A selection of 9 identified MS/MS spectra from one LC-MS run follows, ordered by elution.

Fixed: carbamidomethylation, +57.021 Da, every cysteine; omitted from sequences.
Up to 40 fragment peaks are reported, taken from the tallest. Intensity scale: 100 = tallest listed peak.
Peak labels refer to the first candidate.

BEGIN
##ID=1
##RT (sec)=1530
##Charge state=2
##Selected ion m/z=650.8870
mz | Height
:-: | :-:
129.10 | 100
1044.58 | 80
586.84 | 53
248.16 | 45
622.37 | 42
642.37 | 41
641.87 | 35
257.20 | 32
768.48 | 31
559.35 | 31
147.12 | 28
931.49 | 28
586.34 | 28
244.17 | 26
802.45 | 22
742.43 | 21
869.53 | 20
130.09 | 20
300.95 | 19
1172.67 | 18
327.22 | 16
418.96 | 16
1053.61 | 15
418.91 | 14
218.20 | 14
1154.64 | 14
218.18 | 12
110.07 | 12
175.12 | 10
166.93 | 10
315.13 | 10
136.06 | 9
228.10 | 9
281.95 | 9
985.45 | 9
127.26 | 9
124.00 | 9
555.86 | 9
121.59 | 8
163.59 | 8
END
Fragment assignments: y1+ 147.12, y2+ 248.16, y5+ 559.35, y7+ 802.45, y8+ 931.49, y9+ 1044.58, y10+ 1172.67, y10++ 586.84, b2+ 257.20, b6+ 742.43, b9+ 1053.61, y1-H2O+ 129.10, y1-NH3+ 130.09, parent-NH3++ 642.37
Assignment: KKLENEPTLTK [99%]
Precursor mass error: +15.1 ppm | Order not shown by the fragments: N5-E6, P7-L9

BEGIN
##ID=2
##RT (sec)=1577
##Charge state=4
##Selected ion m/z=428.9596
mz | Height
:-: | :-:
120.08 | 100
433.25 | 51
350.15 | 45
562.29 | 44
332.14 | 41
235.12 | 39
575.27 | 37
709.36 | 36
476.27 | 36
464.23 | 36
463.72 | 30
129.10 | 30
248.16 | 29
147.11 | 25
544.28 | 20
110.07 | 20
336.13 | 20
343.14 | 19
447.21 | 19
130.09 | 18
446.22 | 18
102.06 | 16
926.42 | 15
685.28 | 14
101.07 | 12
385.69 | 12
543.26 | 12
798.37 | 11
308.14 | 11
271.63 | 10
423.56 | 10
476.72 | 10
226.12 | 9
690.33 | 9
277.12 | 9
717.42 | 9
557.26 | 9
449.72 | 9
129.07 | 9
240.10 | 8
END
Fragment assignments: y7+ 798.37, y9++ 476.72, b5+ 543.26, b6+ 690.33, Imm-H 110.07, Imm-F 120.08
Assignment: REGEAFAPGANPM[Oxidation]HGR [90%]
Precursor mass error: +14.2 ppm | Order not shown by the fragments: R1-A5, P8-G9, A10-R16

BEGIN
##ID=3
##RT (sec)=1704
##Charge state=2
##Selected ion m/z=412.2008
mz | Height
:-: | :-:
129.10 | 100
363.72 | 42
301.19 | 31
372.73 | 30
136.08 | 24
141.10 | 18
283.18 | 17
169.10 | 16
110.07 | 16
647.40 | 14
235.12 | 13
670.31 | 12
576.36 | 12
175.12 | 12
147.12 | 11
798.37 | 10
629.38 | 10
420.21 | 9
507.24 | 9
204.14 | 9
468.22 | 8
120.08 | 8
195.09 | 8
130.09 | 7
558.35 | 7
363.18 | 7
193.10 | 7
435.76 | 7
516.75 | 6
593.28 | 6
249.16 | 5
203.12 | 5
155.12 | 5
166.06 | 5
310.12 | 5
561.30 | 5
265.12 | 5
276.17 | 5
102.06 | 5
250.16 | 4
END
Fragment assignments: y1+ 175.12, y3+ 363.18, y5+ 593.28, a2+ 203.12
Assignment: VMETMGR [90%]
Precursor mass error: +17.3 ppm | Source protein: histidine kinase (kdpD, A0A1D2KNF9) | Position in protein: 537-543 | Taxon: Brochothrix thermosphacta | Order not shown by the fragments: V1-M2, E3-T4, M5-G6

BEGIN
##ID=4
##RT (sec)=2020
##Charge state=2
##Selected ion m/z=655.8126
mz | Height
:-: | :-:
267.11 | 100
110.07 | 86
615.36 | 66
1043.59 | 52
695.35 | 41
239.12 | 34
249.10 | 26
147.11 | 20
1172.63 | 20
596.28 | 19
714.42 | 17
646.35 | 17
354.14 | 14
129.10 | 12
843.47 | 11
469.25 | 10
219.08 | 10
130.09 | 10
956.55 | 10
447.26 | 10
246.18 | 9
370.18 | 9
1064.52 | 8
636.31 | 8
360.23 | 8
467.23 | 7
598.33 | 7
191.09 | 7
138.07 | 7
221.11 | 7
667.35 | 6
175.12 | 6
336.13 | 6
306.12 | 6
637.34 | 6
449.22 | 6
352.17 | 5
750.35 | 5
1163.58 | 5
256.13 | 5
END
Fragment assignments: y1+ 147.11, y6+ 636.31, y7+ 750.35, y11+ 1163.58, b2+ 219.08, y1-H2O+ 129.10, y1-NH3+ 130.09, b3-CH4SO+ 256.13, a2+ 191.09
Assignment: M[Oxidation]ATIQNPYGDGK [90%]
Precursor mass error: +10.2 ppm | Order not shown by the fragments: T3-Q5, P7-G11
Probable second peptide in the scan: HESLEVPASNVK (2+, m/z 655.35): y2+ 246.18, b2+ 267.11, b3+ 354.14, y3+ 360.23, y4+ 447.26, b4+ 467.23, b5+ 596.28, y6+ 615.36, b6+ 695.35, y7+ 714.42, y8+ 843.47, y9+ 956.55, y10+ 1043.59, b10+ 1064.52, y11+ 1172.63

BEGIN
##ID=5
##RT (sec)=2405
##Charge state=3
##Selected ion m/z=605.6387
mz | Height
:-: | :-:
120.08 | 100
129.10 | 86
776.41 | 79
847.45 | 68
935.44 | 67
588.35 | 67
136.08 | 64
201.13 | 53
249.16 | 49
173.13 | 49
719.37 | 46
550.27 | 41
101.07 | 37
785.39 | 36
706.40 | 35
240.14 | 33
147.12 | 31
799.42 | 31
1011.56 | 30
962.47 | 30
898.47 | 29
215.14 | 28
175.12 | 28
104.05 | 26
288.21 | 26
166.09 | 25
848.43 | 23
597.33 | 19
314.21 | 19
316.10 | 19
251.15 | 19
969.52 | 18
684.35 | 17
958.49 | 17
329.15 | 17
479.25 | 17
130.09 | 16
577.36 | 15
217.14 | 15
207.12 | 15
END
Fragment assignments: y1+ 147.12, y7+ 719.37, y8+ 776.41, y9+ 847.45, y1-NH3+ 130.09, y3-NH3+ 314.21, y10-H2O++ 479.25, b2-H2O+ 240.14, Imm-M 104.05, Imm-F 120.08, Imm-Y 136.08
Assignment: EKYGQSFQAGMGAEAIK [90%]
Precursor mass error: +15.1 ppm | Source protein: DNA-directed RNA polymerase subunit beta' (rpoC, P77839) | Position in protein: 160-176 | Taxon: Brochothrix thermosphacta | Order not shown by the fragments: E1-Q8, M11-I16

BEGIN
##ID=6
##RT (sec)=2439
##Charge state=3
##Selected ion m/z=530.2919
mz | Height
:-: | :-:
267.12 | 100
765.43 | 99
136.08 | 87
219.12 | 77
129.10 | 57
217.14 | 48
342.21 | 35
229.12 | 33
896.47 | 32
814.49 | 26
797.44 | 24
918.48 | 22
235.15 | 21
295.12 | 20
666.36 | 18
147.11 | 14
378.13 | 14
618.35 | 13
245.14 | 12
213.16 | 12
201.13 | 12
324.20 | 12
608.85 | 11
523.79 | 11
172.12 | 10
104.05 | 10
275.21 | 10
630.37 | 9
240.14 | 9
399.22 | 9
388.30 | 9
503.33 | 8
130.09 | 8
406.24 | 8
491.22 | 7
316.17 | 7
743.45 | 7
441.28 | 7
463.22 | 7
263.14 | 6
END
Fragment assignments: y1+ 147.11, y4+ 406.24, y9+ 918.48, y10++ 523.79, y12++ 608.85, y13++ 666.36, y1-H2O+ 129.10, y1-NH3+ 130.09, b3-H2O+ 240.14, Imm-M 104.05
Assignment: GSLDGIKPNMAVTTGK [90%]
Precursor mass error: +15.6 ppm | Source protein: Cell shape-determining protein MreC (mreC, A0A1D2KDT8) | Position in protein: 140-155 | Taxon: Brochothrix thermosphacta | Order not shown by the fragments: G1-L3, G5-I6, P8-V12, T13-G15
Probable second peptide in the scan: YMFDDLKK (2+, m/z 530.27): y2+ 275.21, b2+ 295.12, y3+ 388.30, y4+ 503.33, y5+ 618.35, y6+ 765.43, y7+ 896.47

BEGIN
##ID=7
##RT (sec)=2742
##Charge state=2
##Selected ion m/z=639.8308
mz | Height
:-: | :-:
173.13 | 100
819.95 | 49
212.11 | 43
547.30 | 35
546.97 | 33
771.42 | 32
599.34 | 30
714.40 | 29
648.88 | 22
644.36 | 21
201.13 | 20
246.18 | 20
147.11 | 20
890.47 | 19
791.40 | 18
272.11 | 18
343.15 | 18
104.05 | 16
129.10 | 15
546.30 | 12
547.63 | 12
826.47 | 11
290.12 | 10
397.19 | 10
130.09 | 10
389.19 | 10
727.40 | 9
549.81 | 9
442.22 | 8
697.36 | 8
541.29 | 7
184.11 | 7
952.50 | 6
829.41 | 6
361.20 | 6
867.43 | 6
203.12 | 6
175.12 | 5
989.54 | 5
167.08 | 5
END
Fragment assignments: y1+ 175.12, y6+ 644.36, y7+ 791.40, y8+ 890.47, y9+ 989.54, b3+ 290.12, b4+ 389.19, y7-CH4SO+ 727.40, y8-CH4SO+ 826.47, b3-H2O+ 272.11, a4+ 361.20, Imm-M 104.05
Assignment: ASMVVM[Oxidation]GPMLAR [90%]
Precursor mass error: +13.8 ppm | Source protein: UDP-N-acetylglucosamine 1-carboxyvinyltransferase (murA, A0A1D2JY01) | Position in protein: 94-105 | Taxon: Brochothrix thermosphacta | Order not shown by the fragments: A1-M3, G7-A11

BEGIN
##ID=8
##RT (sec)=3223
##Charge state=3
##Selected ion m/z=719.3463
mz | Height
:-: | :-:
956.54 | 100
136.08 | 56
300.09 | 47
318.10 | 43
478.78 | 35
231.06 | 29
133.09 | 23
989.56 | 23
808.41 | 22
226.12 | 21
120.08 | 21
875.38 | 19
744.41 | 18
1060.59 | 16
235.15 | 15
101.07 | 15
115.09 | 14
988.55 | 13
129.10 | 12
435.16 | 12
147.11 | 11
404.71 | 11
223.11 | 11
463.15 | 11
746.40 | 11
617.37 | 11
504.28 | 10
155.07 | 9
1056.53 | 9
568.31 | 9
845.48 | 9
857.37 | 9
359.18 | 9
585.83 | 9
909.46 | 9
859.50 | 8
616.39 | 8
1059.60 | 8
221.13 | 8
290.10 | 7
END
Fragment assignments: y6+ 808.41, y6++ 404.71, y7+ 909.46, y8+ 1056.53, b7+ 875.38, y6-CH4SO+ 744.41, b7-H2O+ 857.37, Imm-Q 101.07, Imm-F 120.08
Assignment: NLHFESM[Oxidation]PQFTPELFM[Oxidation]R [90%]
Precursor mass error: +14.1 ppm | Source protein: Peptide chain release factor 3 (prfC, A0A1D2K1X5) | Position in protein: 384-400 | Taxon: Brochothrix thermosphacta | Order not shown by the fragments: N1-M7, P8-Q9, P12-R17
Probable second peptide in the scan: DDSYPLEIDLEK (2+, m/z 718.85): y1+ 147.11, b2+ 231.06, b3+ 318.10, y4+ 504.28, y6+ 746.40, y8+ 956.54

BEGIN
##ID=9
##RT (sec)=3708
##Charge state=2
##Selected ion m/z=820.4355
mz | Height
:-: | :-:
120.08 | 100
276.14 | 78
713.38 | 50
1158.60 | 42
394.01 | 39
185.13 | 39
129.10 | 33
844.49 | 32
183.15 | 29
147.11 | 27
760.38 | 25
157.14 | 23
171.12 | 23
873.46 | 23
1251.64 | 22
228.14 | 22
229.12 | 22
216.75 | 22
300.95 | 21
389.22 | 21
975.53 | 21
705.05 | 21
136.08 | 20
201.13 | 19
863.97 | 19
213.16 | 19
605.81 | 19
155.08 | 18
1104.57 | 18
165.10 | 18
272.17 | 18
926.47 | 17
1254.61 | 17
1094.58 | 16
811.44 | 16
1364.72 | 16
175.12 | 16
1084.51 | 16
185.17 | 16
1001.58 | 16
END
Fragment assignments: y1+ 147.11, y6+ 760.38, y7+ 873.46, y10+ 1158.60, y13++ 713.38, y1-H2O+ 129.10
Assignment: DVGPIGDIITDLM[Oxidation]HK [90%]
Precursor mass error: +16.9 ppm | Source protein: Toxic anion resistance protein (yaaN, A0A1D2LUV1) | Position in protein: 99-113 | Taxon: Brochothrix thermosphacta | Order not shown by the fragments: D1-V2, G3-I5, G6-I8, T10-H14
Probable second peptide in the scan: FQLFEMPSETVLAK (2+, m/z 820.42): b2+ 276.14, b3+ 389.22, y8+ 844.49, y9+ 975.53, y10+ 1104.57

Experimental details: Sample details: material: bacterial cells; medium: meat simulation medium; time: exponential growth phase. The digestion used trypsin. Fragment spectra were generated by HCD and measured on Q Exactive HF-X.